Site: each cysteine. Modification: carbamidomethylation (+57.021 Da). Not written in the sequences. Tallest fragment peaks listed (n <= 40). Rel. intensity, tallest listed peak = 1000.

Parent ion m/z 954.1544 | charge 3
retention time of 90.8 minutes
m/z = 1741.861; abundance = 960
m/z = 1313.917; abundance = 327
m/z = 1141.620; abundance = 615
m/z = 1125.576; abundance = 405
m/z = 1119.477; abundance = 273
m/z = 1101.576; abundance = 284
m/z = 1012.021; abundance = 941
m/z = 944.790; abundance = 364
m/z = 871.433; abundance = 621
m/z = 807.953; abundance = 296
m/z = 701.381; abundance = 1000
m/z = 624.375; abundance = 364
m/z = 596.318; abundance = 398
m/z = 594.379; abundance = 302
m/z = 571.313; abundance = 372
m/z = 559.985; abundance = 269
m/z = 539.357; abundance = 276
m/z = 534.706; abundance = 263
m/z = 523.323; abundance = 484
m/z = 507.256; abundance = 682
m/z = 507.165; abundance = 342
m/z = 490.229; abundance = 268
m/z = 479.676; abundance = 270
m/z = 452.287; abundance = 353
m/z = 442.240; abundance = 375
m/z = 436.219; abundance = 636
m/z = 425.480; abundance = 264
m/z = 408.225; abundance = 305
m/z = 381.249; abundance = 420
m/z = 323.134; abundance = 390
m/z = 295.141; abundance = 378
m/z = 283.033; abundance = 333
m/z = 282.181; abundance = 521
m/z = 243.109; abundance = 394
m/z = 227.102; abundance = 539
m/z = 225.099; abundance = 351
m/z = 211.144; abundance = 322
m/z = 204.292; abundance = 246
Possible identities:
  QNPLAWQPALPETSGEPSQKPQESLK (60%)
  something else (40%)
Annotation: 211.14: int PL; 225.10: b2-H2O+; 227.10: int PE; 243.11: b2+; 282.18: int PLA; 323.13: b3-NH3+; 436.22: b4-NH3+; 507.26: b5-NH3+; 571.31: y10++; 596.32: int PLAWQ; 701.38: y6+; 871.43: y16++; 1012.02: y19++; 1101.58: b10-H2O+; 1141.62: y10+; 1741.86: y16+

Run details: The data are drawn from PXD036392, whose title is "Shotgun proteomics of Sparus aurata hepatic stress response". The biological material was derived from Sparus aurata. The sample: material: liver; trial: hypoxia; time: 48 h. Peptides were produced with trypsin as the protease. Acquired on Q Exactive.